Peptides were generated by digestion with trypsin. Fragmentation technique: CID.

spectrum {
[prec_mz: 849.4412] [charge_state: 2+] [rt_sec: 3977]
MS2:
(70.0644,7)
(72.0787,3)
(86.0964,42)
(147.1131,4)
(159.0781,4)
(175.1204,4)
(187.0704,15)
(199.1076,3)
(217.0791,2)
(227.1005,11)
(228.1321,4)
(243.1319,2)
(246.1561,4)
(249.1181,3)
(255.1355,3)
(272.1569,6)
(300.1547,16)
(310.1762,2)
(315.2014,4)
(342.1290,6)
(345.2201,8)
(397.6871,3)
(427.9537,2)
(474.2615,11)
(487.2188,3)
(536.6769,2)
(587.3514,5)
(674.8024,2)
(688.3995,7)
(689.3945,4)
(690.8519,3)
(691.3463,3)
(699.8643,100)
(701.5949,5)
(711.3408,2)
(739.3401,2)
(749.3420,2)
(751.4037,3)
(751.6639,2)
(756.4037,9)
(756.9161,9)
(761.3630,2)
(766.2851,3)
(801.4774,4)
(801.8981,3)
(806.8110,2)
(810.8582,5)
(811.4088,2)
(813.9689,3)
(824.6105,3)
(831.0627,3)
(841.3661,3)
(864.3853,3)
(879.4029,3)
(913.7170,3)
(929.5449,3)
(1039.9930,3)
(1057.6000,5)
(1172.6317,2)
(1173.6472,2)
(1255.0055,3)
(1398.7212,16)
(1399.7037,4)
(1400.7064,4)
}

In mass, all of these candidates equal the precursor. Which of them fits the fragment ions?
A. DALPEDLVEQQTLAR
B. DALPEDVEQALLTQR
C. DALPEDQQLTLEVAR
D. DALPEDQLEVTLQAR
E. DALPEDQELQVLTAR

Pick C, DALPEDQQLTLEVAR.

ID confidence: 99%
Fragment annotation: 175.1204 y1 +R | 246.1561 y2 +A | 345.2201 y3 +V | 474.2615 y4 +E | 587.3514 y5 +L | 688.3995 y6 +T | 801.4774 y7 +L | 929.5449 y8 +Q | 1057.6000 y9 +Q | 1172.6317 y10 +D | 1398.7212 y12 +PE | 699.8643 y12 2+ | 756.4037 y13 2+ +L | 187.0704 b2 +DA | 300.1547 b3 +L | 690.8519 y12-H2O 2+ | 691.3463 y12-NH3 2+ | 159.0781 a2 | 272.1569 a3 | 199.1076 internal PE-CO | 227.1005 internal PE | 243.1319 internal LE | 342.1290 internal PED | 70.0644 imm(P) | 72.0787 imm(V) | 86.0964 imm(L/I)